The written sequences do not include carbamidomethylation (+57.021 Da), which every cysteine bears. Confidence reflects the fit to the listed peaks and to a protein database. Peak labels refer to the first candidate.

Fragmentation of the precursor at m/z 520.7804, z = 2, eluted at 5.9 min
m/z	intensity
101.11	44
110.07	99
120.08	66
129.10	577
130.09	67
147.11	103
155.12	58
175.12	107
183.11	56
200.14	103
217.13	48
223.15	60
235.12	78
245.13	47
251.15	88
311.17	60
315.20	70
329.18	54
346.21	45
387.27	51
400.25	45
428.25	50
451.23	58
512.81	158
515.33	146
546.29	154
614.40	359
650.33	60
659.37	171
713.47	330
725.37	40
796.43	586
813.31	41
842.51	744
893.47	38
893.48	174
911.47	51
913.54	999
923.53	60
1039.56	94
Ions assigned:
Imm-K: 101.11
Imm-H: 110.07
Imm-F: 120.08
y1-H2O: 129.10
y1-NH3: 130.09
y1: 147.11
a2: 217.13
b2: 245.13
y3-NH3: 329.18
y3: 346.21
int(HLAE): 451.23
y5: 546.29
y6: 659.37
y7: 796.43
y8: 893.48
Possible identities:
1. FPHLAEAQK | firm, 99%
Mass error: +1.1 ppm; Intensity explained: 37%; Bond coverage: 6 of 8; Neutral mass: 1039.546 Da

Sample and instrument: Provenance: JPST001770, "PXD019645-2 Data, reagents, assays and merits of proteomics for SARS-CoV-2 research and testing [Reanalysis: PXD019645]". The enzyme used for digestion was trypsin. Acquisition instrument: Orbitrap Fusion Lumos.